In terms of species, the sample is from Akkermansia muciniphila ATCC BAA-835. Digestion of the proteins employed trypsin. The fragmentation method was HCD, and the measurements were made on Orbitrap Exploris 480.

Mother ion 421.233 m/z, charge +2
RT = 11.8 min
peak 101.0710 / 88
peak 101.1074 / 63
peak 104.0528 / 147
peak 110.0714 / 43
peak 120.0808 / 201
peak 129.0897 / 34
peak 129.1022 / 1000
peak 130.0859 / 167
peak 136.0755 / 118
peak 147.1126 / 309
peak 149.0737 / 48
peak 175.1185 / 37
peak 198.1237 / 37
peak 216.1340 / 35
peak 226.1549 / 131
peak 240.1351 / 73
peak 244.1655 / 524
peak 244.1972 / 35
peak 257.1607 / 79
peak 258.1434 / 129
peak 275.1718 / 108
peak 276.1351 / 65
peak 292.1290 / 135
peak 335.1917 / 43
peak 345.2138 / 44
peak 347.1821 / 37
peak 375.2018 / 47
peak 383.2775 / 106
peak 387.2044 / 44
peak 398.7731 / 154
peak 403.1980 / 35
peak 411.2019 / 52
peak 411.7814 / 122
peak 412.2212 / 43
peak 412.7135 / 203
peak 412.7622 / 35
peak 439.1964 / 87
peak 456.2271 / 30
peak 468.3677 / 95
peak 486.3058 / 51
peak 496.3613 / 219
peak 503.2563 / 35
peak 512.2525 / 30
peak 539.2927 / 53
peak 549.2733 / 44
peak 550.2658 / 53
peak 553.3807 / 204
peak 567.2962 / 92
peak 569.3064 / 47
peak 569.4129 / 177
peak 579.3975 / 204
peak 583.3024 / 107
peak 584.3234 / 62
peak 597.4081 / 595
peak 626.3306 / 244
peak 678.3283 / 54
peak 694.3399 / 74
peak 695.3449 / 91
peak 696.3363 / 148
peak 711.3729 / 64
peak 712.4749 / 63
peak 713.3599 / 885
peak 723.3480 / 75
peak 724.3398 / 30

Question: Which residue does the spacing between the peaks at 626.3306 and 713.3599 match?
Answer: The difference is 87.0293, which corresponds to serine (S), residue mass 87.0320.

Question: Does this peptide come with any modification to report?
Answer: No.

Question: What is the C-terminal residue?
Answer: K = lysine.

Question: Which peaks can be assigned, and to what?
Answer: Imm-Q (101.0710), a1 (101.1074), Imm-F (120.0808), y1-18 (129.1022), y1-17 (130.0859), y1 (147.1126), b2-18 (198.1237), b2 (216.1340), y2-18 (257.1607), y2-17 (258.1434), y2 (275.1718), internal SGF (292.1290), b4-17 (403.1980), precursor-18^2 (412.2212), precursor-17^2 (412.7135), internal SGFF (439.1964), b5-18 (549.2733), b5-17 (550.2658), b5 (567.2962), y4 (569.3064), y5 (626.3306), b6-17 (678.3283), b6 (695.3449), y6-17 (696.3363), y6 (713.3599)

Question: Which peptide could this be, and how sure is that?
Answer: KSGFFQK
Certainty: secure, 99%
Likely interfering peptide: RIIITPK, 2+, precursor 420.79. Ions: y2 (244.1655), y3 (345.2138), b3 (383.2775), b4 (496.3613), b5 (597.4081)